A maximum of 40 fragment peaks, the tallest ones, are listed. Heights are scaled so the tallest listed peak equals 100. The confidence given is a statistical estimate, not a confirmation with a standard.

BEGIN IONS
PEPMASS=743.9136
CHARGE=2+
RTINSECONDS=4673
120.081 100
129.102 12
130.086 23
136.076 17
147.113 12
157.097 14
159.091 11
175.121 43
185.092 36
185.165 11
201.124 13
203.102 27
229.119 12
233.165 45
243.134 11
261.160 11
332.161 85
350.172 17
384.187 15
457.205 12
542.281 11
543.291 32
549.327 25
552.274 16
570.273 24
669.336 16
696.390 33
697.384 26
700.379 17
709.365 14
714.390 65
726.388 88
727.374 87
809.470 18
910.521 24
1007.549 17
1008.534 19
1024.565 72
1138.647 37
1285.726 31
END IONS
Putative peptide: TTFINTLFSTTIK
Confidence: very high, 99%
Modifications: none | Precursor mass error: +3.2 ppm | Bond coverage: 8 of 12 | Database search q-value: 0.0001 | Species: Sordaria macrospora
Labelled peaks:
120.081	imm F
129.102	y1-H2O
130.086	y1-NH3
147.113	y1
185.092	b2-H2O
203.102	b2
233.165	FI-CO internal
261.160	FI internal
332.161	b3-H2O
350.172	b3
549.327	y5
696.390	y6
809.470	y7
910.521	y8
1007.549	y9-NH3
1024.565	y9

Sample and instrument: The sample analysed here came from Sordaria macrospora. Cleaved with trypsin.